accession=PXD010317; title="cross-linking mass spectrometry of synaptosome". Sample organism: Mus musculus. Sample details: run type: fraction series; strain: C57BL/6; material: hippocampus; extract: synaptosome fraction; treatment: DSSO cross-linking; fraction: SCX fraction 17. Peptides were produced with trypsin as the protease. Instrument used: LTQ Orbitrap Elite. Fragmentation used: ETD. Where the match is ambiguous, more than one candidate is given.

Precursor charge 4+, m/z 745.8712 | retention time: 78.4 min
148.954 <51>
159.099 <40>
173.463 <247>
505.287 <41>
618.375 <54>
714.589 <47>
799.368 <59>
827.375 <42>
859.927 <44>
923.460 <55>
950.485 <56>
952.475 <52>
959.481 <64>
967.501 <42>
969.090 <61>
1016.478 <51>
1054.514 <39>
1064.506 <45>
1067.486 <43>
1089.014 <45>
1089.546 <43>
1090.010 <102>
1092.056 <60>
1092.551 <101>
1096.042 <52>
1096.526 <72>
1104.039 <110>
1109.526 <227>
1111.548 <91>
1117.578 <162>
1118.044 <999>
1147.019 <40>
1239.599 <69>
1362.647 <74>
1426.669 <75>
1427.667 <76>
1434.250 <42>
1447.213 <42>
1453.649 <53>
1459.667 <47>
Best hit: VAPC(cam)QPEGAHRQQGALQGEM(ox)NALFVQK [0.90]
Modified residues: carbamidomethylation on C4 and oxidation on M20 | Molecular formula: C126H202N40O40S2 | Theoretical neutral mass: 2979.4443 Da | Precursor mass error: +3.8 ppm | Intensity explained: 20% | Cleavages seen: 8 of 26 | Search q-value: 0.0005 | Stretches of unproven order: V1-E7, G8-H10, R11-Q17, G18-E19, F24-K27
Fragment matches: 505.287 [z4] | 618.375 [z5 +L] | 950.485 [z8 +M(ox)NA] | 959.481 [z17++] | 1092.056 [z20++ +GAH] | 799.368 [c7] | 1064.506 [c10 +GAH] | 923.460 [c17++] | 1016.478 [c19++ +GE] | 1090.010 [c20++ +M(ox)] | 1147.019 [c21++ +N] | 1092.551 [z20++ isotope]